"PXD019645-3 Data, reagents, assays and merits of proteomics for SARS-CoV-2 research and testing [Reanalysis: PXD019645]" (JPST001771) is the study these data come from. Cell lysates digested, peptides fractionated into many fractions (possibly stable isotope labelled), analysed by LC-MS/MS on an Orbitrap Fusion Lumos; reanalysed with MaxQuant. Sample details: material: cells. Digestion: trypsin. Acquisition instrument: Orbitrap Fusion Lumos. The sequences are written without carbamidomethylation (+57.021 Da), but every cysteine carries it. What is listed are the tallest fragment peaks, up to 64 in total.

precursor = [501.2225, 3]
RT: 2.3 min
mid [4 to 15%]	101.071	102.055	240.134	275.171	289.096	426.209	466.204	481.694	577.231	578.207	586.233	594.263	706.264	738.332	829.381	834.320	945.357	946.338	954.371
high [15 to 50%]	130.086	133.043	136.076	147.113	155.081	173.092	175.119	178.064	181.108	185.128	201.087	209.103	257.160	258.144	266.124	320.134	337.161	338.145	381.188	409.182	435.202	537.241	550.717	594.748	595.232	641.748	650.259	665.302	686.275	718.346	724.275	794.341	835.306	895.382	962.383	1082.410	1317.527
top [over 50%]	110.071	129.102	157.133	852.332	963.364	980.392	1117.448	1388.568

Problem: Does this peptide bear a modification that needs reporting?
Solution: No, none to report.

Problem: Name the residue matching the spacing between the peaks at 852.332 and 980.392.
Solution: Here the gap is 128.060, a match for glutamine (Q) with its residue mass of 128.059.

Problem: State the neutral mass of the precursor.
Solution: 1500.646 Da; that is (m/z − 1.00728) times 3.

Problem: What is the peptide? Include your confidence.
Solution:
1) LAEAHQQECCQK (prob. 0.99)

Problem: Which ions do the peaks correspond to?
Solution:
mz,ion
101.071,Q immonium
102.055,E immonium
110.071,H immonium
129.102,y1-H2O+
130.086,y1-NH3+
133.043,C(cam) immonium
147.113,y1+
157.133,a2+
173.092,AE-CO internal
181.108,AH-CO internal
185.128,b2+
201.087,AE internal
209.103,AH internal
257.160,y2-H2O+
258.144,y2-NH3+
266.124,HQ internal
275.171,y2+
289.096,CQ internal
320.134,EAH-H2O internal
337.161,AHQ internal
338.145,EAH internal
409.182,AEAH internal
435.202,y3+
466.204,EAHQ internal
481.694,y7-H2O++
550.717,y8-NH3++
578.207,y4-NH3+
586.233,y9-NH3++
594.748,y9++
595.232,y4+
650.259,y10-H2O++
686.275,y11-NH3++
706.264,y5-H2O+
724.275,y5+
834.320,y6-H2O+
835.306,y6-NH3+
852.332,y6+
962.383,y7-H2O+
963.364,y7-NH3+
980.392,y7+
1117.448,y8+
1317.527,y10+
1388.568,y11+

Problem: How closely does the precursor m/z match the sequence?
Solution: +0.5 ppm, based on a calculated m/z of 501.2223.

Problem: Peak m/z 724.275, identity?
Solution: m/z 724.275 is labelled y5+, which refers to the last 5 residues (ECCQK), charge 1+.

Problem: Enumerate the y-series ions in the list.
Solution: y1, y2, y3, y4, y5, y6, y7, y8, y9, y10 and y11.

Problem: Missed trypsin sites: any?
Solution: No missed sites.